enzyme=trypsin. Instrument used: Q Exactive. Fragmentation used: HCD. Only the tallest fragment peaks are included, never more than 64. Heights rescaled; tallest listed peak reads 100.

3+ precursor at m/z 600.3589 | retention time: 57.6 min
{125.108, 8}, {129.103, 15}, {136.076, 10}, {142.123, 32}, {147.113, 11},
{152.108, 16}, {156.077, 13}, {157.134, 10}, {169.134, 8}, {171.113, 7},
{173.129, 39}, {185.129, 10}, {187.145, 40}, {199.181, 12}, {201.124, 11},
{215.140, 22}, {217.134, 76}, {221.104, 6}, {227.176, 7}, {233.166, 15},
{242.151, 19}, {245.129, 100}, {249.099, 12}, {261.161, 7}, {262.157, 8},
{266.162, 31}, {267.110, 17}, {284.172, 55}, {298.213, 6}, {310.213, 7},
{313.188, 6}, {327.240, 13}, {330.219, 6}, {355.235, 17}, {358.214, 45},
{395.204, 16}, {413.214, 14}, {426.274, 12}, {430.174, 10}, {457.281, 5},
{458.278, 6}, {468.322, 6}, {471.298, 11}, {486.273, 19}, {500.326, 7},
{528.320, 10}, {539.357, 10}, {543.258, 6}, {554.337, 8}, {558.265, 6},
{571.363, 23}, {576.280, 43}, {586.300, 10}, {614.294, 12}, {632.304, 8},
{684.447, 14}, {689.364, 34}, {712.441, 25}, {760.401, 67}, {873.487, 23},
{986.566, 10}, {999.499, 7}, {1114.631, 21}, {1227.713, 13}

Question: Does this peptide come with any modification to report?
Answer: No, none to report.

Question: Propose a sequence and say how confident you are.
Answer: LTPFILGALIALYEHK, 99%

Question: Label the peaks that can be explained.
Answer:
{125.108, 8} ?, {129.103, 15} y(1)-H2O+, {136.076, 10} Y immonium, {142.123, 32} ?, {147.113, 11} y(1)+,
{152.108, 16} ?, {156.077, 13} ?, {157.134, 10} ?, {169.134, 8} ?, {171.113, 7} ?,
{173.129, 39} ?, {185.129, 10} ?, {187.145, 40} a(2)+, {199.181, 12} ?, {201.124, 11} ?,
{215.140, 22} b(2)+, {217.134, 76} ?, {221.104, 6} ?, {227.176, 7} ?, {233.166, 15} ?,
{242.151, 19} int LGA, {245.129, 100} ?, {249.099, 12} ?, {261.161, 7} ?, {262.157, 8} ?,
{266.162, 31} y(2)-H2O+, {267.110, 17} ?, {284.172, 55} y(2)+, {298.213, 6} int ALI, {310.213, 7} ?,
{313.188, 6} ?, {327.240, 13} ?, {330.219, 6} ?, {355.235, 17} int ILGA, {358.214, 45} int PFI,
{395.204, 16} y(3)-H2O+, {413.214, 14} y(3)+, {426.274, 12} ?, {430.174, 10} int YEH, {457.281, 5} ?,
{458.278, 6} ?, {468.322, 6} ?, {471.298, 11} int PFIL, {486.273, 19} ?, {500.326, 7} ?,
{528.320, 10} int PFILG, {539.357, 10} ?, {543.258, 6} int LYEH, {554.337, 8} b(5)-H2O+, {558.265, 6} y(4)-H2O+,
{571.363, 23} ?, {576.280, 43} y(4)+, {586.300, 10} ?, {614.294, 12} ?, {632.304, 8} ?,
{684.447, 14} ?, {689.364, 34} y(5)+, {712.441, 25} ?, {760.401, 67} y(6)+, {873.487, 23} y(7)+,
{986.566, 10} y(8)+, {999.499, 7} ?, {1114.631, 21} y(10)+, {1227.713, 13} y(11)+

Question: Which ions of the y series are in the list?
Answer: y1, y2, y3, y4, y5, y6, y7, y8, y10 and y11.

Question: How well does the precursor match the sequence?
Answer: The m/z should be 600.3537 in theory, so the error is +8.6 ppm.